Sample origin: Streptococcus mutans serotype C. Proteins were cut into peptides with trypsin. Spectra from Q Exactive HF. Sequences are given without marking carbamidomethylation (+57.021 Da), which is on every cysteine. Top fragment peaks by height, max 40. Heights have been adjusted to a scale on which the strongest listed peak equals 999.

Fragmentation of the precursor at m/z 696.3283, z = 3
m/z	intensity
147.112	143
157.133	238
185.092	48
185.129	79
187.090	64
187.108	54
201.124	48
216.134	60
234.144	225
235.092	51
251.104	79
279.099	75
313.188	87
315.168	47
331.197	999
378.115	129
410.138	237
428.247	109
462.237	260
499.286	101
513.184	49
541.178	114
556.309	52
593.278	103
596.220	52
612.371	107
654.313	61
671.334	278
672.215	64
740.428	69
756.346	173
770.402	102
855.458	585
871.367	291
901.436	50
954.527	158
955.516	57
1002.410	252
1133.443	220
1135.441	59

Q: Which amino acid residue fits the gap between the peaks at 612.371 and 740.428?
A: With a residue mass of 128.059, glutamine (Q) matches the gap of 128.057.

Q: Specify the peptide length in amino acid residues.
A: 18 residues long.

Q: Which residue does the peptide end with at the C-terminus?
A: Lysine, K.

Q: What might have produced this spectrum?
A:
#1 AIKADLQDVMMDYMMPSK | very high, 99%

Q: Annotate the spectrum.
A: 147.112 [y1], 157.133 [a2], 185.092 [int PS], 185.129 [b2], 216.134 [y2-H2O], 234.144 [y2], 251.104 [int DY-CO], 279.099 [int DY], 313.188 [y3-H2O], 315.168 [int KAD], 331.197 [y3], 378.115 [int MMD], 410.138 [int MDY], 428.247 [int IKAD], 462.237 [y4], 499.286 [b5], 541.178 [int MMDY], 593.278 [y5], 612.371 [b6], 740.428 [b7], 756.346 [y6], 855.458 [b8], 871.367 [y7], 954.527 [b9], 1002.410 [y8], 1133.443 [y9]

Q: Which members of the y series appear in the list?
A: y1, y2, y3, y4, y5, y6, y7, y8 and y9.

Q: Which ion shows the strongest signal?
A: The peak at m/z 331.197 comes from y3, that is, the last 3 residues (PSK), charge 1+.